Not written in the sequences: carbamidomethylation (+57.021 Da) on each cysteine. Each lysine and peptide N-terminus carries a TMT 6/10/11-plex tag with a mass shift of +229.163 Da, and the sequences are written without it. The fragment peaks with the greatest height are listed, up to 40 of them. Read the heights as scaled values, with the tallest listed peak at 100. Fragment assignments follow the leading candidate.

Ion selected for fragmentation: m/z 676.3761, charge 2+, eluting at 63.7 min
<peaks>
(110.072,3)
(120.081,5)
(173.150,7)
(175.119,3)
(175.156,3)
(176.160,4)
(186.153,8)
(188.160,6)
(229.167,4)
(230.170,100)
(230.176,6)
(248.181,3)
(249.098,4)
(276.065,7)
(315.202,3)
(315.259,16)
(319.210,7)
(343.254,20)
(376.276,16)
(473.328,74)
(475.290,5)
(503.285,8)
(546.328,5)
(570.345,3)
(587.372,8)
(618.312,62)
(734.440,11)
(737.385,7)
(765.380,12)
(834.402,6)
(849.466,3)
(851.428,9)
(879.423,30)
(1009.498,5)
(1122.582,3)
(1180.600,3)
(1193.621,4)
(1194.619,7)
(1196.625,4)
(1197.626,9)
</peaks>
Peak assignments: 120.081 F immonium; 230.170 cleaved tag; 276.065 internal CD; 315.259 a1; 343.254 b1; 376.276 y1; 473.328 y2; 475.290 a2; 503.285 b2; 570.345 y3-NH3; 587.372 y3; 618.312 b3; 734.440 y4; 737.385 a4; 765.380 b4; 849.466 y5; 851.428 a5; 879.423 b5; 1009.498 y6
Interpretation: LCDFNPK
Posterior probability: 99%
PTMs: only the fixed ones
Monoisotopic mass: 1350.7372 Da
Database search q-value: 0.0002
Residues whose order the peaks leave open: none

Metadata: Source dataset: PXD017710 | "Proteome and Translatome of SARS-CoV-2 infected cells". The sample was prepared from Homo sapiens. Sample details: run type: fraction series; material: cells; fraction: 5. The peptides come from proteins digested with trypsin. Fragmentation was carried out by HCD, with Q Exactive HF as the instrument.